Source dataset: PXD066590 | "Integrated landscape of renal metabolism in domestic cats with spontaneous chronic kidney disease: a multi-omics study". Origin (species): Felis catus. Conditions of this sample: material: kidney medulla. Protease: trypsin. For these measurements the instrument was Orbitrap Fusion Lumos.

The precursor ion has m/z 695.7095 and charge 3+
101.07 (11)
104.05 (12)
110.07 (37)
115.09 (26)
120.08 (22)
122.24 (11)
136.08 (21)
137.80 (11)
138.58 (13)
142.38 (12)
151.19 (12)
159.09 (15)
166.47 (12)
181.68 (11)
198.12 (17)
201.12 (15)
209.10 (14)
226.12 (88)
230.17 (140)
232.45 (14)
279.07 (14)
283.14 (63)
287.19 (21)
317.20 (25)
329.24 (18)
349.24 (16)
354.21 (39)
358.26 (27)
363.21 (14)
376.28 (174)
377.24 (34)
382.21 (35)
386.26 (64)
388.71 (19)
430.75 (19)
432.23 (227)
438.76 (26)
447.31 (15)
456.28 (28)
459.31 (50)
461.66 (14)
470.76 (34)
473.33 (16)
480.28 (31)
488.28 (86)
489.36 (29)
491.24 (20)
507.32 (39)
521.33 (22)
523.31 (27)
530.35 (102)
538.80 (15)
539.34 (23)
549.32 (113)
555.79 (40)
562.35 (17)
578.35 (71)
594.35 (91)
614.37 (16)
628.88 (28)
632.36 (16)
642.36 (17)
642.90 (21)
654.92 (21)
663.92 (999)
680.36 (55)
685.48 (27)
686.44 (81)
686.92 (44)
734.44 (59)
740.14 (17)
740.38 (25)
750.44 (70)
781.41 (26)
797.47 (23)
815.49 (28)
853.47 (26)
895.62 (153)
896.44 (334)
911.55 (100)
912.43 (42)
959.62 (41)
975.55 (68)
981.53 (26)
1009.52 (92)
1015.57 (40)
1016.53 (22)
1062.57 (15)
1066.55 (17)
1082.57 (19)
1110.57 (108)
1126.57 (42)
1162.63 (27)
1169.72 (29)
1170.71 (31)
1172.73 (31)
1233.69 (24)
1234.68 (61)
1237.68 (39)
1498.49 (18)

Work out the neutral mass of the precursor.
The neutral mass is 2084.107 Da, from (m/z − 1.00728) × 3.

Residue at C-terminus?
Lysine, symbol K.

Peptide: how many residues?
15 residues.

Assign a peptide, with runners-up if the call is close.
(tmt)-GVYMTDITPQGVAM(ox)K(tmt)
Confidence: 0.99
Next best: none found

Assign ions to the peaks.
896.44 = b6; 376.28 = y1; 230.17 = intact tag; 549.32 = b3; 1110.57 = b8; 530.35 = y3-CH4SO; 911.55 = y7-CH4SO; 1009.52 = b7; 594.35 = y3; 488.28 = y7^2; 686.44 = y5-CH4SO; 750.44 = y5; 975.55 = y7; 386.26 = b2; 283.14 = internal PQG; 680.36 = b4; 459.31 = y2-CH4SO; 382.21 = internal PQGV; 456.28 = y7-CH4SO^2; 523.31 = y2; 358.26 = a2; 781.41 = b5; 981.53 = a7; 521.33 = a3; 287.19 = b1; 136.08 = immonium Y; 538.80 = y8^2; 104.05 = immonium M; 101.07 = immonium Q

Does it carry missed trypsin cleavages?
There are none.

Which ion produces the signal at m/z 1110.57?
The peak at m/z 1110.57 is b8: the first 8 residues (GVYMTDIT), charge 1+.

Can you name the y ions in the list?
y1, y2, y3, y5, y7 and y8.